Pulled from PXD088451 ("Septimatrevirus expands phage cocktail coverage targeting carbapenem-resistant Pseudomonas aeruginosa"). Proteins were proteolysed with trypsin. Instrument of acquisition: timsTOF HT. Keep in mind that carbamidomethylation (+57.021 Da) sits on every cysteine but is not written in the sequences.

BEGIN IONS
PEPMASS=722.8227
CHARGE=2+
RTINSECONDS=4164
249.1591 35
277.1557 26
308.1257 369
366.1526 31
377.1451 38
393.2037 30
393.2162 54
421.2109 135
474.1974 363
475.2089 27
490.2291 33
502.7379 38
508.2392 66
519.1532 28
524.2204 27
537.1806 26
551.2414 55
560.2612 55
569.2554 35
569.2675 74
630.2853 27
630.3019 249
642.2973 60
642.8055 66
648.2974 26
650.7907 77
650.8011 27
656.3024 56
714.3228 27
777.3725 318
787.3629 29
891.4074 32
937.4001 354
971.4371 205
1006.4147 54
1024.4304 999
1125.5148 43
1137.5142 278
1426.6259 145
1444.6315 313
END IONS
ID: SGYLSCFRPGWD
Confidence: 99%
Next best: none close
Modifications: only the fixed ones
Theoretical neutral mass: 1443.6241 Da
Explained intensity: 86%
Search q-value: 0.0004
Measured neutral mass: 1443.631 Da
Specificity: one end was not made by the enzyme
Peak labels: [(249.1591, "int YL-CO"), (277.1557, "int YL"), (308.1257, "b3"), (377.1451, "y3"), (393.2162, "a4"), (421.2109, "b4"), (474.1974, "y4"), (490.2291, "b5-H2O"), (508.2392, "b5"), (524.2204, "int YLSC"), (551.2414, "int SCFR"), (560.2612, "y9-H2O^2"), (569.2554, "y9^2"), (630.3019, "y5"), (650.7907, "y10^2"), (656.3024, "b11^2"), (777.3725, "y6"), (937.4001, "y7"), (971.4371, "b8"), (1006.4147, "y8-H2O"), (1024.4304, "y8"), (1125.5148, "b10"), (1137.5142, "y9"), (1444.6315, "prec")]